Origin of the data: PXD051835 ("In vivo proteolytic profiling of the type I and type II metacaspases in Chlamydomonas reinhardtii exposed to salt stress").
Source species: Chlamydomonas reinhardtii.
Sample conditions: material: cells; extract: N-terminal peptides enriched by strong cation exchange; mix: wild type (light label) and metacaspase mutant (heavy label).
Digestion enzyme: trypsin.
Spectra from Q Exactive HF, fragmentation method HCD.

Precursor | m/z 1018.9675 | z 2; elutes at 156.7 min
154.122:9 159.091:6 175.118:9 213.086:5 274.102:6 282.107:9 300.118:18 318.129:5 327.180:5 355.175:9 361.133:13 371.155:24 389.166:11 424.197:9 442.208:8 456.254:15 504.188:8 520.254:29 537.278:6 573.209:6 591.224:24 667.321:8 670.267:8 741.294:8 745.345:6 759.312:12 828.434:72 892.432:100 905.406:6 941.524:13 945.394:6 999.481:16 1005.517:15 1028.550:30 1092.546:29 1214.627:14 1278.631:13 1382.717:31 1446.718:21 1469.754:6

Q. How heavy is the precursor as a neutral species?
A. Subtract 1.00728 from the m/z and multiply the result by 2: 2035.920 Da.

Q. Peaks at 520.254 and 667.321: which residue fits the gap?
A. The residue matching the gap of 147.067 is phenylalanine (F), residue mass 147.068.

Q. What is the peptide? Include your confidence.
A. (ac)-TSSADSPAWSLPQFPM(ox)TR [very strong, 99%]

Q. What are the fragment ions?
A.
892.432 → y7
828.434 → y7-CH4SO
1382.717 → y12-CH4SO
1028.550 → y9-CH4SO
520.254 → y4
1092.546 → y9
591.224 → b6
371.155 → b4-H2O
1446.718 → y12
300.118 → b3-H2O
456.254 → y4-CH4SO
1005.517 → y8
1214.627 → y10-CH4SO
361.133 → internal SSAD
941.524 → y8-CH4SO
1278.631 → y10
759.312 → b8
389.166 → b4
355.175 → internal PAW
175.118 → y1
504.188 → b5
667.321 → y5
442.208 → internal SPAW
670.267 → b7-H2O
573.209 → b6-H2O
274.102 → internal SAD
159.091 → immonium W
945.394 → b9
1469.754 → y13-CH4SO
213.086 → b2-H2O
318.129 → b3